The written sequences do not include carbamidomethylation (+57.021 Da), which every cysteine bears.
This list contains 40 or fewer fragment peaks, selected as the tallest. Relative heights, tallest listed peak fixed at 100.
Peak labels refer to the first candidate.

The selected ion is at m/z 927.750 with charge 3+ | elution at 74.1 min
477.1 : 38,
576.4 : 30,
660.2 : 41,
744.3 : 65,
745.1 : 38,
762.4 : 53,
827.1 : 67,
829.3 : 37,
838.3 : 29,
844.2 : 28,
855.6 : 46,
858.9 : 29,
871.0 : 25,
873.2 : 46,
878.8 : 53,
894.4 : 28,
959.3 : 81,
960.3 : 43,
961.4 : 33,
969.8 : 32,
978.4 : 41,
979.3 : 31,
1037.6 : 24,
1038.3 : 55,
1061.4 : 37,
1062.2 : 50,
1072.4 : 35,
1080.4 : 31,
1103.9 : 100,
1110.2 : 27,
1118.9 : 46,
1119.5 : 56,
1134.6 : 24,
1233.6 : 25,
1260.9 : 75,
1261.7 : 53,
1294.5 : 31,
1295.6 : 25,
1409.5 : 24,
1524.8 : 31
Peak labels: y4 at 477.1 | y5 +V at 576.4 | y7 +AD at 762.4 | y9 +SE at 978.4 | y12 +TNT at 1294.5 | y13 +D at 1409.5 | y16 2+ +GKD at 855.6 | y18 2+ +DI at 969.8 | y20 2+ +AL at 1061.4 | y21 2+ +D at 1118.9 | b5 at 660.2 | b7 +AL at 844.2 | b8 +D at 959.3 | b9 +I at 1072.4 | b13 2+ at 744.3 | b20 2+ at 1103.9 | b23 2+ +VSK at 1260.9 | b24 3+ +N at 878.8 | b19-NH3 2+ at 1037.6 | y15 2+ or y23 3+ at 827.1 | y21-H2O 2+ or y21-NH3 2+ at 1110.2 | b8 iso1 at 960.3 | y9 iso1 at 979.3 | y12 iso1 at 1295.6
Sequence: (+42.01)-MENKDALDIGKDDTNTSEADVSKNE
Confidence: near certain, 99%
Modified residues: acetylation on the N-terminus; Bond coverage: 13 of 24; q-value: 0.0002; Residues whose order the peaks leave open: M1-K4, A6-L7, G10-D12, T14-T16, S17-E18, A19-D20, S22-K23

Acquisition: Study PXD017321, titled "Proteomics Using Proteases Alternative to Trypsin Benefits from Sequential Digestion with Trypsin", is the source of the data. Source organism: Schizosaccharomyces pombe OY26. Precursors were fragmented using CID; instrument: LTQ Orbitrap Elite. Fragment m/z values are accurate only to about 0.5.